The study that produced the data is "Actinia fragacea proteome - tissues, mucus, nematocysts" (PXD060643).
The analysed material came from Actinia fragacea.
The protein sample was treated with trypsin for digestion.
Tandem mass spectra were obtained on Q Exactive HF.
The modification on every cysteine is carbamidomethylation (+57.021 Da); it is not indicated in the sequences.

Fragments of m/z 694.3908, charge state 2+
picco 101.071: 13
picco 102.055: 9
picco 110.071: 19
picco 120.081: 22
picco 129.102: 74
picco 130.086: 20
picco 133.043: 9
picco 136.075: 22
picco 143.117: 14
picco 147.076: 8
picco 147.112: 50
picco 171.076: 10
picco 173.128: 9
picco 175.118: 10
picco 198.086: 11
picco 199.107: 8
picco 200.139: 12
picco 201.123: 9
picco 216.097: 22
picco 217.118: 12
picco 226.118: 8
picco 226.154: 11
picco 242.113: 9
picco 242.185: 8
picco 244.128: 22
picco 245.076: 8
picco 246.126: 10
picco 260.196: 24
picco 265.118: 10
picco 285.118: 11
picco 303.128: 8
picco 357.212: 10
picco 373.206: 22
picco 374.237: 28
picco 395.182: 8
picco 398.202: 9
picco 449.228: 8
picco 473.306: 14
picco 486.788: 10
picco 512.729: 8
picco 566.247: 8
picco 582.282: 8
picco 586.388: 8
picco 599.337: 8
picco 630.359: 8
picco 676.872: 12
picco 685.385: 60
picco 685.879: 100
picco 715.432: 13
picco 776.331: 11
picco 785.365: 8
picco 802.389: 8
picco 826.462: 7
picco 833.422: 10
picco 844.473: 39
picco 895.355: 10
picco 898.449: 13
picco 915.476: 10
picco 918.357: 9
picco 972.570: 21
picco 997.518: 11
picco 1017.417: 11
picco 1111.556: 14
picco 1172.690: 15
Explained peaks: a1 (101.07) | E immonium (102.06) | y1-H2O (129.10) | y1-NH3 (130.09) | y1 (147.11) | internal SL-CO (173.13) | b2-H2O (198.09) | internal SL (201.12) | b2 (216.10) | y2-H2O (242.19) | y2 (260.20) | b3-H2O (285.12) | b3 (303.13) | y3-NH3 (357.21) | y3 (374.24) | b4-H2O (398.20) | y4 (473.31) | y8²⁺ (486.79) | y5 (586.39) | y11²⁺ (630.36) | parent-H2O²⁺ (685.39) | parent-NH3²⁺ (685.88) | y6 (715.43) | b7-NH3 (785.37) | b7 (802.39) | y7-H2O (826.46) | y7 (844.47) | b8-NH3 (898.45) | b8 (915.48) | y8 (972.57) | b9-NH3 (997.52) | b10-NH3 (1111.56) | y10 (1172.69)
Possible peptides: {"QSSLKEEIVNLK": "99%"}
Modified residues: none; Calculated monoisotopic mass: 1386.7718 Da; Precursor mass error: -3.5 ppm; Share of listed intensity explained: 66%; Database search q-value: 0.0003; Protein: Rootletin-like isoform X1 (LOC116290534, A0A6P8HCS5); Protein positions: 721-732; Measured neutral mass: 1386.767 Da